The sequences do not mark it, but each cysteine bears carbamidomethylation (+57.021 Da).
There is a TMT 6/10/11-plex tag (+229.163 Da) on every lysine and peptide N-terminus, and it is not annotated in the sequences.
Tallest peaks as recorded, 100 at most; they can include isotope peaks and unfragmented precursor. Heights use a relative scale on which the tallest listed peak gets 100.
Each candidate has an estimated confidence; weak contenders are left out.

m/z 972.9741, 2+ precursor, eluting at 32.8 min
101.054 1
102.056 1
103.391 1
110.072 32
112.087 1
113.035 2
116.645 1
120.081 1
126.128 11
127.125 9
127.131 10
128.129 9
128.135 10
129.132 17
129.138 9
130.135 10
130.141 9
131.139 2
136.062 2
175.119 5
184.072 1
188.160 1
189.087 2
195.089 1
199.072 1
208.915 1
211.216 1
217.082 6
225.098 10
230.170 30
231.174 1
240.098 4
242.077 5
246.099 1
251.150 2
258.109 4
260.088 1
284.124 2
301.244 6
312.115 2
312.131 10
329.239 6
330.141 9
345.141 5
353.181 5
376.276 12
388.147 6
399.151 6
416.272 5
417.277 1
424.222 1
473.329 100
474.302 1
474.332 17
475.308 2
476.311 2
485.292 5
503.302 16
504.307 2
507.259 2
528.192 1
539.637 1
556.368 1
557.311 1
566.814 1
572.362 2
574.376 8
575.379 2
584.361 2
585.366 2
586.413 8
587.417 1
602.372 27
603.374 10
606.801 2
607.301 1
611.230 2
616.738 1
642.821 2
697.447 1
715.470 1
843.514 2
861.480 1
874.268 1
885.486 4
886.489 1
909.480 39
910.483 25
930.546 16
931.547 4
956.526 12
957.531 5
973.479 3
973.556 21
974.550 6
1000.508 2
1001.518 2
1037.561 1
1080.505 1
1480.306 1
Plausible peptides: {"VSSVPADDETANSIHSS": 0.90}
Modifications: only the fixed ones
Elemental formula: C77[13C]4H130N21[15N]O33
Error: +3.1 ppm
Share of listed intensity explained: 44%
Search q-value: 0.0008
Protein: Diphthine--ammonia ligase (Dph6, Q9CQ28)
Protein positions: 251-267
Species: Mus musculus
Neutral mass: 1943.934 Da
Residues the ladder does not order: P5-D7, E9-I14, H15-S17
Labelled peaks: 110.072 is imm(H) | 230.170 is whole tag | 602.372 is b4 | 129.132 is reporter ion | 503.302 is b3 | 126.128 is reporter ion | 312.131 is y3-H2O | 127.131 is reporter ion | 130.135 is reporter ion | 603.374 is b4 isotope | 128.135 is reporter ion | 129.138 is reporter ion | 330.141 is y3 | 127.125 is reporter ion | 130.141 is reporter ion | 128.129 is reporter ion | 574.376 is a4 | 301.244 is a1 | 399.151 is internal PADD | 329.239 is b1 | 416.272 is b2 | 485.292 is b3-H2O | 885.486 is b7 | 504.307 is b3 isotope | 575.379 is a4 isotope | 584.361 is b4-H2O | 284.124 is internal PAD | 1000.508 is b8 | 475.308 is a3 | 585.366 is b4-H2O isotope | 131.139 is reporter ion | 417.277 is b2 isotope | 528.192 is internal PADDE | 231.174 is whole tag isotope | 886.489 is b7 isotope | 102.056 is imm(E)

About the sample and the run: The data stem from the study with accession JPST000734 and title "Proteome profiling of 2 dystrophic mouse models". The sample was prepared from Mus musculus. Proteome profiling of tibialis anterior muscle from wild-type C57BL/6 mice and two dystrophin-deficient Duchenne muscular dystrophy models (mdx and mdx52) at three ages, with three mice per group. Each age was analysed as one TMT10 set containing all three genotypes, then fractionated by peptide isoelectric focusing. Sample conditions: strain: C57BL/6 background; material: tibialis anterior muscle; health: mixed: healthy and Duchenne muscular dystrophy models; multiplexed genotypes: wild type, mdx, mdx52 (3 mice each); fraction: IEF fraction 14. Proteins were subjected to digestion with trypsin. Peptides were fragmented with HCD and the spectra were recorded on Q Exactive.